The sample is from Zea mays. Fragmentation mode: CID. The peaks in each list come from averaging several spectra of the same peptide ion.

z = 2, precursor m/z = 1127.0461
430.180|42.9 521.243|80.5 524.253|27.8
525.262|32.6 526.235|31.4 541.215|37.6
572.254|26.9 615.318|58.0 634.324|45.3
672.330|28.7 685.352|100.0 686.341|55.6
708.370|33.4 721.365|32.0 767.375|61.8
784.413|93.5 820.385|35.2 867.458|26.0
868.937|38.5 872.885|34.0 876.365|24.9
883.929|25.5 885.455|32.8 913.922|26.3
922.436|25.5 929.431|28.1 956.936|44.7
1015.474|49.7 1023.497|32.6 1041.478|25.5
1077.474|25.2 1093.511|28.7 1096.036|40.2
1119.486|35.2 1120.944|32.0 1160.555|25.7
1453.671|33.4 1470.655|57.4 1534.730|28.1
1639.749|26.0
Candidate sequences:
* LDISNAAVTQM[Oxidation]ATEASLSC[Carbamidomethyl]VR, probability 90%
Formula: C91H157N27O35S2
Calculated mass: 2252.0777 Da
Share of listed intensity explained: 42%
Order not fixed by the main ion series: L1-A6, Q10-M11, A12-A15, S18-R21
Peak labels: {"521.243": "y4", "634.324": "y5", "721.365": "y6", "1093.511": "y10", "1639.749": "y15", "820.385": "y15++", "685.352": "b7", "784.413": "b8", "885.455": "b9", "1160.555": "b11", "525.262": "b5-H2O", "526.235": "b5-NH3", "767.375": "b8-NH3", "867.458": "b9-H2O"}